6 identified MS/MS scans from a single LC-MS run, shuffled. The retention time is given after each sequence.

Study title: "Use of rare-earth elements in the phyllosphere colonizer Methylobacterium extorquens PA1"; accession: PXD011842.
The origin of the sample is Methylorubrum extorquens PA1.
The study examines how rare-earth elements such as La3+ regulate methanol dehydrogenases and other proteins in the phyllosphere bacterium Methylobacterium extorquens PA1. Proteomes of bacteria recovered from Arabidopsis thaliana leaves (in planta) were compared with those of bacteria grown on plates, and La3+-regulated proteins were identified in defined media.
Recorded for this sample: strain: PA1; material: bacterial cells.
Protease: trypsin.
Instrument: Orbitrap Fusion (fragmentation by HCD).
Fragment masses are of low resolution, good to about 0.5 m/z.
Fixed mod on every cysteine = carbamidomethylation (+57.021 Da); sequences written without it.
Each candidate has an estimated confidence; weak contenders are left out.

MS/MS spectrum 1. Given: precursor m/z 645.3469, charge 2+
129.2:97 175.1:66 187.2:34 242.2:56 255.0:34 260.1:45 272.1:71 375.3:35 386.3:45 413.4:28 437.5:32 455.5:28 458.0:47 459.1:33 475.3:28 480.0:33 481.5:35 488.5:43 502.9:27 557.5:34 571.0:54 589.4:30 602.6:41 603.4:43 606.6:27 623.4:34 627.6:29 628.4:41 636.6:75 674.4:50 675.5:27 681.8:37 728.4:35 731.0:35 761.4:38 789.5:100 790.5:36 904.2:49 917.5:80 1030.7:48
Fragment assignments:
| m/z | ion |
|---|---|
| 175.1 | y1 |
| 375.3 | y3 |
| 488.5 | y4 |
| 674.4 | y5 |
| 789.5 | y6 |
| 917.5 | y7 |
| 1030.7 | y8 |
| 260.1 | b3 |
| 242.2 | b3-H2O |
| 636.6 | prec-H2O^2+ |
| 675.5 | y5 isotope |
| 790.5 | y6 isotope |
Suggested sequence: TGTLKDWIAER (99%)
Elution time: 49.0 minutes

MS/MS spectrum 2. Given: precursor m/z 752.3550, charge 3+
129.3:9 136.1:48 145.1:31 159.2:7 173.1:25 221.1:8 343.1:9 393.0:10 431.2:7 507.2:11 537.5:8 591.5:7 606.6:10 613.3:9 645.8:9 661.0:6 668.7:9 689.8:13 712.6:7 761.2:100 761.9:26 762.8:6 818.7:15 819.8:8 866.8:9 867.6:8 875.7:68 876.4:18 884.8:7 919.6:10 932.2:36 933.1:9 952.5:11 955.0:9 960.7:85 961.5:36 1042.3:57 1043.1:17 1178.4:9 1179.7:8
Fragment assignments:
| m/z | ion |
|---|---|
| 507.2 | y4 |
| 952.5 | y7 |
| 1178.4 | y9 |
| 761.2 | y11^2+ |
| 818.7 | y12^2+ |
| 875.7 | y13^2+ |
| 932.2 | y14^2+ |
| 960.7 | y15^2+ |
| 1042.3 | y16^2+ |
| 173.1 | b2 |
| 393.0 | b4 |
| 145.1 | a2 |
| 136.1 | imm(Y) |
| 159.2 | imm(W) |
Suggested sequence: TAYGINDWRPEWCVGQFR (99%)
Elution time: 76.9 minutes

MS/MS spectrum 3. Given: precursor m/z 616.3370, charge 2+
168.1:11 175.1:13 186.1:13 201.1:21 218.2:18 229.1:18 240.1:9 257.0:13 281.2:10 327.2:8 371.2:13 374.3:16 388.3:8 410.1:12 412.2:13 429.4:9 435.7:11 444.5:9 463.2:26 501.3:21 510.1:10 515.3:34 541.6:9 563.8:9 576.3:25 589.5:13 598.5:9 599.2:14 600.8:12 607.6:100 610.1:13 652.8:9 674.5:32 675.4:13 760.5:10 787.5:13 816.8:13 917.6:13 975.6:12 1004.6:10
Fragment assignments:
| m/z | ion |
|---|---|
| 218.2 | y2 |
| 674.5 | y6 |
| 975.6 | y9 |
| 186.1 | b2 |
| 257.0 | b3 |
| 201.1 | y2-NH3 |
| 168.1 | b2-H2O |
| 240.1 | b3-NH3 |
| 327.2 | b4-NH3 |
| 229.1 | a3 |
| 787.5 | y7 or b8 |
| 607.6 | prec-H2O^2+ |
| 675.4 | y6 isotope |
Suggested sequence: QGASTITQQVAK (99%)
Elution time: 24.8 minutes

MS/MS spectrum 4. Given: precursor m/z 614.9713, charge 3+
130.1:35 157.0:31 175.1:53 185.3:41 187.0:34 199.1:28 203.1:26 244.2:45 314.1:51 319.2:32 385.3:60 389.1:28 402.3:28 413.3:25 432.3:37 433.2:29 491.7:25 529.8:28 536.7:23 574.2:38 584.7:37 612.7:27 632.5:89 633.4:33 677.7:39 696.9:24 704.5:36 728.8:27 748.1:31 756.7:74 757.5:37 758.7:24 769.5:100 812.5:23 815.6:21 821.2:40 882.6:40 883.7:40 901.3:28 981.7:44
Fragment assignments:
| m/z | ion |
|---|---|
| 319.2 | y3 |
| 432.3 | y4 |
| 632.5 | y6 |
| 769.5 | y7 |
| 385.3 | y7^2+ |
| 882.6 | y8 |
| 981.7 | y9 |
| 491.7 | y9^2+ |
| 584.7 | y10^2+ |
| 612.7 | y11^2+ |
| 677.7 | y12^2+ |
| 756.7 | y14^2+ |
| 821.2 | y15^2+ |
| 203.1 | b2 |
| 389.1 | b4 |
| 175.1 | y1 or a2 |
| 633.4 | y6 isotope |
Suggested sequence: DSEGTEGWVLHSLLSGR (99%)
Elution time: 84.0 minutes

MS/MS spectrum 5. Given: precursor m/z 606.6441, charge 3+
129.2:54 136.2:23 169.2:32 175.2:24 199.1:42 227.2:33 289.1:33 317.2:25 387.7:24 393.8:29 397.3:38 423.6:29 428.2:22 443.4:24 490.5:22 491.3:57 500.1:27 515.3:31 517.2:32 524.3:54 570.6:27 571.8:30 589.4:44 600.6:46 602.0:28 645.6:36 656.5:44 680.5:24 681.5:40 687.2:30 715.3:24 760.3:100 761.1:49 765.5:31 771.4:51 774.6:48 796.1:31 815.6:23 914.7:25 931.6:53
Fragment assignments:
| m/z | ion |
|---|---|
| 175.2 | y1 |
| 289.1 | y2 |
| 517.2 | y4 |
| 645.6 | y5 |
| 774.6 | y6 |
| 524.3 | y8^2+ |
| 796.1 | y13^2+ |
| 428.2 | b4 |
| 656.5 | b6 |
| 771.4 | b7 |
| 931.6 | b8 |
| 765.5 | b13^2+ |
Suggested sequence: ARVTVEDCIEKVENR (99%)
Elution time: 38.1 minutes

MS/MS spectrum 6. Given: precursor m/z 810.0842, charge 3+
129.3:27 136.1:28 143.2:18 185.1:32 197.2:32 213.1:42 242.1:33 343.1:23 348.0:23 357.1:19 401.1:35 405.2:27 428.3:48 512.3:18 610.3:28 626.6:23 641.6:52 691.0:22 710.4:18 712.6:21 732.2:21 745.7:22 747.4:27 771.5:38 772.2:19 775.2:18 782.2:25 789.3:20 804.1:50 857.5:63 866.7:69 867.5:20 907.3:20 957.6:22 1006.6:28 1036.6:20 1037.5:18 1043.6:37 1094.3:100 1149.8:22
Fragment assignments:
| m/z | ion |
|---|---|
| 428.3 | y4 |
| 712.6 | y7 |
| 405.2 | y8^2+ |
| 866.7 | y9 |
| 771.5 | y15^2+ |
| 857.5 | y17^2+ |
| 907.3 | y18^2+ |
| 957.6 | y19^2+ |
| 1043.6 | y21^2+ |
| 1094.3 | y22^2+ |
| 143.2 | b2 |
| 242.1 | b3 |
| 343.1 | b4 |
| 782.2 | b16^2+ |
| 641.6 | y13^2+ or y6 |
| 804.1 | prec-H2O^3+ |
| 136.1 | imm(Y) |
| 867.5 | y9 isotope |
Suggested sequence: AAVTGDTVGDPYKDTAGPAVNPAIK (99%)
Elution time: 50.9 minutes